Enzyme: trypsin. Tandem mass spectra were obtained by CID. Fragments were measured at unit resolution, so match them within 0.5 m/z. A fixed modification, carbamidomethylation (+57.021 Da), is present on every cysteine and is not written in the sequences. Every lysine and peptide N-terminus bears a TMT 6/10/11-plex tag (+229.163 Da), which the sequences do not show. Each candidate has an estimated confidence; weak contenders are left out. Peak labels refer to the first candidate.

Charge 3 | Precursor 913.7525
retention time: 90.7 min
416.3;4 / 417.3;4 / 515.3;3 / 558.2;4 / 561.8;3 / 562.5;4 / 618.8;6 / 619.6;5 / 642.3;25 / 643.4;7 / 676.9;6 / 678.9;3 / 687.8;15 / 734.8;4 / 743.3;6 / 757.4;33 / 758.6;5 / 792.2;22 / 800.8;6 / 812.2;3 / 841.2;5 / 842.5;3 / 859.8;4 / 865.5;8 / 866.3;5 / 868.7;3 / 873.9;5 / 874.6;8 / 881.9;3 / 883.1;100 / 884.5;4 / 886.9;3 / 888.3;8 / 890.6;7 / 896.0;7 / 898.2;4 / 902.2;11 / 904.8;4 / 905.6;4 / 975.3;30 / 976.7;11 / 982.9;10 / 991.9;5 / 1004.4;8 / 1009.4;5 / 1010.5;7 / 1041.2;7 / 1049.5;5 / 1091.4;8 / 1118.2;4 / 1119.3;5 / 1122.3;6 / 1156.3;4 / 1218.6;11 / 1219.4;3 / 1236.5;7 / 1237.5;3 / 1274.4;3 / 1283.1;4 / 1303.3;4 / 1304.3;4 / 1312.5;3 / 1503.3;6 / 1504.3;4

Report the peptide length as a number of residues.
22 amino acid residues.

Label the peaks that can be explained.
417.3 -> y3 +LER, 642.3 -> y5 +PQ, 757.4 -> y6 +D, 888.3 -> y7 +M, 975.3 -> y8 +S, 1236.5 -> y10 +NF, 416.3 -> b2 +SV, 1004.4 -> b7, 687.8 -> b11++, 883.1 -> b14++ +ENF, 991.9 -> b16++ +SM, 1218.6 -> b20++, 1283.1 -> b21++ +E, 982.9 -> b16-H2O++, 643.4 -> y5 isotope, 1237.5 -> y10 isotope

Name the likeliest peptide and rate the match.
SVTENDENGQAENFSMDPQLER
How sure: 0.99